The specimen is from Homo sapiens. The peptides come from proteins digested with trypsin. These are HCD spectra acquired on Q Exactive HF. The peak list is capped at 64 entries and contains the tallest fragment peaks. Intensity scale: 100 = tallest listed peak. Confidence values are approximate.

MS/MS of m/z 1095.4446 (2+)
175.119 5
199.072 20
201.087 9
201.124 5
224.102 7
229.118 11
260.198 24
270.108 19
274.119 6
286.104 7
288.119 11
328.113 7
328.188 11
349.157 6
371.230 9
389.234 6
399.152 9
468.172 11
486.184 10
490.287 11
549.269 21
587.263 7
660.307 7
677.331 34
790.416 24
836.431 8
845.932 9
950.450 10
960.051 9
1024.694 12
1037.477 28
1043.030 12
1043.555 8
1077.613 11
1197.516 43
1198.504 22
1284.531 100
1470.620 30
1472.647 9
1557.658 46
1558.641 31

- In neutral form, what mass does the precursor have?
  It is 2188.875 Da, since (m/z − 1.00728) × 2 gives that value.

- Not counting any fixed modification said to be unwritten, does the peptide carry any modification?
  Yes. Modification(s): carbamidomethylation on C10, carbamidomethylation on C12 and carbamidomethylation on C15.

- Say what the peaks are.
  199.072: b2-H2O+; 201.087: internal AE; 260.198: y2+; 270.108: b3-H2O+; 274.119: internal SW; 288.119: b3+; 371.230: y3-H2O+; 389.234: y3+; 399.152: b4-H2O+; 486.184: b5-H2O+; 549.269: y4+; 660.307: y5-NH3+; 677.331: y5+; 790.416: y6+; 950.450: y7+; 1037.477: y8+; 1197.516: y9+; 1284.531: y10+; 1470.620: y11+; 1557.658: y12+

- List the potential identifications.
  ESAESESWSC(cam)SC(cam)IQC(cam)ELK (firm, 99%)

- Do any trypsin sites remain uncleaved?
  There are none.